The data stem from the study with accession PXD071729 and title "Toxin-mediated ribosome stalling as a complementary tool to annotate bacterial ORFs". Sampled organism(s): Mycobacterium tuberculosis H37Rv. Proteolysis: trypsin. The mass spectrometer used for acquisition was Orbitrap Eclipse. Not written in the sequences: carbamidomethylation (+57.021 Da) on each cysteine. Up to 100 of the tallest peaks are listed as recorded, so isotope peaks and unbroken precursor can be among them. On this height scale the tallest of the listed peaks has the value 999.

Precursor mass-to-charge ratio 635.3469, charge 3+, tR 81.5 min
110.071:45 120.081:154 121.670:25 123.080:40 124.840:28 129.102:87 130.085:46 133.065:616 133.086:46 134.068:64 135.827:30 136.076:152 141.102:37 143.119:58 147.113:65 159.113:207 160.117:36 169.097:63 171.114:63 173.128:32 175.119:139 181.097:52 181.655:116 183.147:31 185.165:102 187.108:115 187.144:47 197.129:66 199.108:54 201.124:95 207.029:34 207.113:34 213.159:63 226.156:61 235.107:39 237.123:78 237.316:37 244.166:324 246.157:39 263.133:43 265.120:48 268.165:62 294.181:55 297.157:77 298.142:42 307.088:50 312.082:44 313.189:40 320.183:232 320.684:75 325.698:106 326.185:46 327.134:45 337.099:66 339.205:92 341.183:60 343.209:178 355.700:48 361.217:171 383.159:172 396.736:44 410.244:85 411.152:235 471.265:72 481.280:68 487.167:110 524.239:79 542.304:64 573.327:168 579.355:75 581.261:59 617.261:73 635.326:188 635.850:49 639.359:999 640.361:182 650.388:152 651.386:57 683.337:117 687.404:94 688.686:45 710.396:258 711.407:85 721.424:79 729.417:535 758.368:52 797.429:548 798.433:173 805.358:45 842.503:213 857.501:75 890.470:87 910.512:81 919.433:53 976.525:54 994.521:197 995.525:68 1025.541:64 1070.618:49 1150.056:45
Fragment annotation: 171.114 [a2] | 175.119 [y1] | 181.097 [b2-H2O] | 199.108 [b2] | 246.157 [y2] | 268.165 [internal PVA] | 294.181 [b3-H2O] | 297.157 [internal PAQ] | 313.189 [internal VAAA] | 320.183 [y6 2+] | 320.684 [y6 2+ 13C] | 326.185 [y3-NH3] | 339.205 [internal PVAA] | 343.209 [y3] | 355.700 [y7 2+] | 410.244 [internal PVAAA] | 471.265 [y4] | 481.280 [internal PVAAAA] | 542.304 [y5] | 579.355 [b6] | 639.359 [y6] | 640.361 [y6 13C] | 650.388 [b7] | 651.386 [b7 13C] | 710.396 [y7] | 721.424 [b8] | 797.429 [y8] | 798.433 [y8 13C] | 910.512 [y9] | 994.521 [b11] | 995.525 [b11 13C] | 1025.541 [y10]
Potential peptides: {"PTIPVAAAASDISAPAQPAR": "99%"}
Modifications: none; Formula: C83H138N24O27; Theoretical neutral mass: 1903.0163 Da; Precursor error: +1.3 ppm; Matched intensity: 41%; Cleavages seen: 14 of 19; From protein: histidine kinase (Rv3365c, Q93IG6); Protein positions: 7-26; Measured neutral mass: 1903.019 Da